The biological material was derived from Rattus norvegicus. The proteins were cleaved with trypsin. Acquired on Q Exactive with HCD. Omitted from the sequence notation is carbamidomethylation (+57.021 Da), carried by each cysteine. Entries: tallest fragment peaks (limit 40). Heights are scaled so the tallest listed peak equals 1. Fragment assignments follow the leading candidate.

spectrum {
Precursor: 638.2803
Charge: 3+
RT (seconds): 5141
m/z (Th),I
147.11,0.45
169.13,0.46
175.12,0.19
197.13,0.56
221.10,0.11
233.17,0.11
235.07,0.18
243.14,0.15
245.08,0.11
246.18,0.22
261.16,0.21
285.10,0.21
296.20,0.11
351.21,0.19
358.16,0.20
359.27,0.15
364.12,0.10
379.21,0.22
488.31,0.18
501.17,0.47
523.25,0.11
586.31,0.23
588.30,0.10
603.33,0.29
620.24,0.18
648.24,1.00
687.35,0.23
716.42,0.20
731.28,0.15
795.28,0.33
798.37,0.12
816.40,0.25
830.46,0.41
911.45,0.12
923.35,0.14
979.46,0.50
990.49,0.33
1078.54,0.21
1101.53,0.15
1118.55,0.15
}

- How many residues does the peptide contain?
  Its length is 15 residues.

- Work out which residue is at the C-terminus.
  K, lysine.

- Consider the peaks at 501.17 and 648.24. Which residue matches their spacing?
  The distance between the peaks is 147.07, which fits the residue mass of phenylalanine (F), 147.07.

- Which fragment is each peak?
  {"147.11": "y(1)", "221.10": "b(2)-CH4SO", "235.07": "M(+15.99)S internal", "243.14": "EL internal", "245.08": "DE internal", "246.18": "y(2)", "285.10": "b(2)", "358.16": "LDE internal", "359.27": "y(3)", "364.12": "M(+15.99)SE internal", "488.31": "y(4)", "501.17": "b(4)", "586.31": "y(5)-NH3", "603.33": "y(5)", "620.24": "a(5)", "648.24": "b(5)", "716.42": "y(6)", "731.28": "b(6)-CH4SO", "795.28": "b(6)", "830.46": "y(7)", "990.49": "y(8)", "1101.53": "y(9)-NH3", "1118.55": "y(9)"}

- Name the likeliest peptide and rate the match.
  HM(+15.99)SEFM(+15.99)QCNLDELVK (prob. 0.99)

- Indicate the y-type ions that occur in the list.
  y1, y2, y3, y4, y5, y6, y7, y8 and y9.